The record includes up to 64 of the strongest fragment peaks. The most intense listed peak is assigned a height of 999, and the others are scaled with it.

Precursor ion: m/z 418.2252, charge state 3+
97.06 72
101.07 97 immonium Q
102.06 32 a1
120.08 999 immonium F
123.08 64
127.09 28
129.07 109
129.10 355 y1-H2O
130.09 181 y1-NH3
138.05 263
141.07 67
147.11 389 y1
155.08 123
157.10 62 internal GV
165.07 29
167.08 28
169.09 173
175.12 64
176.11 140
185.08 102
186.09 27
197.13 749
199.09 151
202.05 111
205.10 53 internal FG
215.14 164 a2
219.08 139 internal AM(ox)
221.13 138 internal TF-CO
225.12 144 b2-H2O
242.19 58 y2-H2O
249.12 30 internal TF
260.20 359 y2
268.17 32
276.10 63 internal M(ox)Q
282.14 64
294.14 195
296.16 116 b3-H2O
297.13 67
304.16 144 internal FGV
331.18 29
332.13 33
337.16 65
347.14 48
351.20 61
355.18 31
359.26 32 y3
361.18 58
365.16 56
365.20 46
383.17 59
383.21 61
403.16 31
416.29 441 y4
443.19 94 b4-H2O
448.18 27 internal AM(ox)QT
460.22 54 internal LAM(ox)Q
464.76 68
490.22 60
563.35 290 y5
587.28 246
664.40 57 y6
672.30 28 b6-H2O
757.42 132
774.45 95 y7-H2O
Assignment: ELAM(ox)QTFGVLK
Match confidence: confident, 99%
Modifications: oxidation on M4 | Chemical formula: C56H93N13O17S | Calculated monoisotopic mass: 1251.6533 Da | Explained intensity: 55% | Backbone bonds with an ion: 6 of 10 | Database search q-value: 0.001 | Protein match: ATP-dependent RNA helicase DDX18 (Ddx18, Q8K363) | Taxon: Mus musculus | Neutral mass: 1251.654 Da

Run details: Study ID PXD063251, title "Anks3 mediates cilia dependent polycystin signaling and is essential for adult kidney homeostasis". The analysed material came from Mus musculus. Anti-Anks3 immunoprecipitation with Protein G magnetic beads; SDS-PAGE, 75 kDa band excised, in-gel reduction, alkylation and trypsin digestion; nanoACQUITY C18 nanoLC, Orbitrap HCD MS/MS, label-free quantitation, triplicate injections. Sample details: strain: Pkd1 flox/flox; Pax8rtTA; TetOCre; material: primary kidney cell culture; extract: anti-Anks3 immunoprecipitate, 75 kDa gel band. Proteolysis: trypsin. Instrument for these spectra: Q Exactive Plus.